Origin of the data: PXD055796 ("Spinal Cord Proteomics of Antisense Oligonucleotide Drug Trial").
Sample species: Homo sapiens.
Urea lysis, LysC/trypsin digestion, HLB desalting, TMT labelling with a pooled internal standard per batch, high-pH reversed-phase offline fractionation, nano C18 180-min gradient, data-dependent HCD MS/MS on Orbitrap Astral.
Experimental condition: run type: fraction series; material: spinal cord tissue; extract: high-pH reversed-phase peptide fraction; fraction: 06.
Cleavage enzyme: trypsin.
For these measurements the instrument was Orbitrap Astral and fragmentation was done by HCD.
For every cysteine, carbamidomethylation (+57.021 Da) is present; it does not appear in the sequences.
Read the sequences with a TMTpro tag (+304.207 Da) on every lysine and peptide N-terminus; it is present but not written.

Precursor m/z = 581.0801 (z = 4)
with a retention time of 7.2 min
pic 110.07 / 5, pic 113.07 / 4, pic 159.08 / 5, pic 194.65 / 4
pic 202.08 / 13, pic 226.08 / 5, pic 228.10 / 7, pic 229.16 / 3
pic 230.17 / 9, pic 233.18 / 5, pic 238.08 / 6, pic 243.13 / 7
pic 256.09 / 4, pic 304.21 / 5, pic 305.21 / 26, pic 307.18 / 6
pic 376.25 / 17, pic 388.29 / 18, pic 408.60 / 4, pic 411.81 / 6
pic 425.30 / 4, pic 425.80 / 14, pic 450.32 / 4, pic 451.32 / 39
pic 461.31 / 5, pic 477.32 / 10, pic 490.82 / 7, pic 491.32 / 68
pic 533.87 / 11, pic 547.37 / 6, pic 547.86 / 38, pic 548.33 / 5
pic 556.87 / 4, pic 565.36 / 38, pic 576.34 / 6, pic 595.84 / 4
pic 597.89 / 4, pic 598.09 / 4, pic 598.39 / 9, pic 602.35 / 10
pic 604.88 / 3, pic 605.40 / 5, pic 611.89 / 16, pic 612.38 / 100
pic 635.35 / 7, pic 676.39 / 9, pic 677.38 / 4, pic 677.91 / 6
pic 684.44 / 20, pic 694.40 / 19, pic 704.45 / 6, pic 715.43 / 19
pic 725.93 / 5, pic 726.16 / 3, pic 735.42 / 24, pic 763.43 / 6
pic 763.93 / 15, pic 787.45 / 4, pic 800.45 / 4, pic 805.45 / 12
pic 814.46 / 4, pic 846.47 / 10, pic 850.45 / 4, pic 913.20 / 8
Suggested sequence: KLMIEMDGTENK, very high, 99%
Modifications: only the fixed ones; Chemical formula: C82[13C]21H176N18[15N]6O30S2; Monoisotopic mass: 2320.2952 Da; Mass error: -1.7 ppm; Explained intensity: 57%; Bond coverage: 10 of 11; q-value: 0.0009; Taxon: Homo sapiens; Neutral mass: 2320.291 Da; Cleavage: one end was not made by the enzyme
Peak identities:
612.38: b5(2+)
491.32: b3(2+)
451.32: y1
565.36: y2
547.86: b4(2+)
305.21: tag ion
735.42: b7(2+)
694.40: y3
763.93: b8(2+)
425.80: b2(2+)
805.45: b9-H2O(2+)
676.39: y3-H2O
243.13: internal-IE
677.91: b6(2+)
159.08: internal-GT
548.33: y2-NH3
814.46: b9(2+)
677.38: y3-NH3